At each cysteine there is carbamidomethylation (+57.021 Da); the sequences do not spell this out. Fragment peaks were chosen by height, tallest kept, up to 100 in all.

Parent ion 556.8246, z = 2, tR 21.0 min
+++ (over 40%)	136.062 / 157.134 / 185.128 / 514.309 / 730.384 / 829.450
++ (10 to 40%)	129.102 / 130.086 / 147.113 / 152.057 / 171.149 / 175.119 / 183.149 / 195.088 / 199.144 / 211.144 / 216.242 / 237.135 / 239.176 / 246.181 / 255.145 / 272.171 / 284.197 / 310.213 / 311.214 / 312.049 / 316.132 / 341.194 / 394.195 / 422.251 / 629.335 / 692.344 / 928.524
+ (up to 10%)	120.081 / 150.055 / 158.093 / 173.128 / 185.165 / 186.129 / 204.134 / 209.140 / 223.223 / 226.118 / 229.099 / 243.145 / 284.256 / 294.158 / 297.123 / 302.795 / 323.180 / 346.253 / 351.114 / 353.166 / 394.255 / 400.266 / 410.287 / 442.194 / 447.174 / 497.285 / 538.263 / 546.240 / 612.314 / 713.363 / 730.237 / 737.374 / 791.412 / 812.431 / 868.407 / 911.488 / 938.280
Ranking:
1) ALVVTDNKPR	very strong, 99%
PTMs: none
Formula: C48H85N15O15
Intensity explained: 53%
Cleavages seen: 8 of 9
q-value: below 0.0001
Measured neutral mass: 1111.635 Da
Order not shown by the fragments: A1-L2
Peaks accounted for: 157.134: a2+; 158.093: y1-NH3+; 171.149: int(VV-CO); 175.119: y1+; 185.128: b2+; 199.144: int(VV); 243.145: int(NK); 255.145: y2-NH3+; 272.171: y2+; 284.197: b3+; 400.266: y3+; 497.285: y4-NH3+; 514.309: y4+; 612.314: y5-NH3+; 629.335: y5+; 713.363: y6-NH3+; 730.384: y6+; 812.431: y7-NH3+; 829.450: y7+; 911.488: y8-NH3+; 928.524: y8+
Further peaks fit a co-eluting peptide: KGHVPMSMVK [z=2] - 147.113: y1+; 246.181: y2+; 323.180: b3+; 422.251: b4+; 692.344: y6+; 737.374: b7+; 791.412: y7+

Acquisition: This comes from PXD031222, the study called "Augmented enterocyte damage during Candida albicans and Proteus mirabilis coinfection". Species in the dataset: Candida albicans and Proteus mirabilis HI4320. Protein cleavage by trypsin. Acquisition was done on Q Exactive HF.